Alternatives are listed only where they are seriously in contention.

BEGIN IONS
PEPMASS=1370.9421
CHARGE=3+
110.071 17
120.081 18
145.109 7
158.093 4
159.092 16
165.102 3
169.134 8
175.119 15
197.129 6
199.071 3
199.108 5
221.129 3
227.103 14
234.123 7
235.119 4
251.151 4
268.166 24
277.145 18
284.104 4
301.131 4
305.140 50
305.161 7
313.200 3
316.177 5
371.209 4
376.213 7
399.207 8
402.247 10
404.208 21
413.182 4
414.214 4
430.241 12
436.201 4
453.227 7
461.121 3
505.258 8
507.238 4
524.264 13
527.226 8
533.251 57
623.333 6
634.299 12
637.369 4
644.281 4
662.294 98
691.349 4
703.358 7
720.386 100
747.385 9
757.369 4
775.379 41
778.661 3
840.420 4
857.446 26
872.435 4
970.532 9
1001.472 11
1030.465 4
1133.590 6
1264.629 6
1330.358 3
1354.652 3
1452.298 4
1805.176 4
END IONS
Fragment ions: {"175.119": "y1", "453.227": "y3", "524.264": "y4", "623.333": "y5", "720.386": "y6", "857.446": "y7", "970.532": "y8", "1133.590": "y9", "1264.629": "y10", "305.140": "b1", "404.208": "b2", "533.251": "b3", "662.294": "b4", "775.379": "b5", "872.435": "b6", "1001.472": "b7", "158.093": "y1-NH3", "305.161": "y2-NH3", "436.201": "y3-NH3", "507.238": "y4-NH3", "703.358": "y6-NH3", "840.420": "y7-NH3", "644.281": "b4-H2O", "757.369": "b5-H2O", "277.145": "a1", "376.213": "a2", "505.258": "a3", "634.299": "a4", "747.385": "a5", "169.134": "internal PV-CO", "197.129": "internal PV", "199.108": "internal PE-CO", "227.103": "internal PE", "235.119": "internal HP", "251.151": "internal LH", "268.166": "internal PVA", "301.131": "internal WN", "399.207": "internal PVAM", "413.182": "internal PEW", "414.214": "internal YLH", "527.226": "internal PEWN", "110.071": "imm(H)", "120.081": "imm(F)", "159.092": "imm(W)", "145.109": "tag ion"}
Proposed peptide: [iTRAQ4plex]-C[Carbamidomethyl]VEELPEWNFDGSSTFQSEGSNSDMYLHPVAMFR, good, 85%
PTMs: an iTRAQ 4-plex tag on the N-terminus and carbamidomethylation on C1 | Elemental formula: C177[13C]3H260N45[15N]O59S3 | Calculated mass: 4109.7992 Da | Mass error: +1.3 ppm | Intensity explained: 89% | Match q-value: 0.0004 | Protein: Glutamine synthetase (Glul, P15105) | Protein positions: 53-86 | Taxon: Mus musculus | Measured neutral mass: 4109.804 Da | Residues whose order the peaks leave open: W8-D24, M32-F33

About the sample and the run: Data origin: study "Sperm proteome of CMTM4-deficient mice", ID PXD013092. Taxonomy: Mus musculus. Recorded for this sample: material: sperm; itraq mix: Cmtm4 knockout and wild type. Enzyme used for proteolysis: trypsin. What were the spectra measured on? Q Exactive.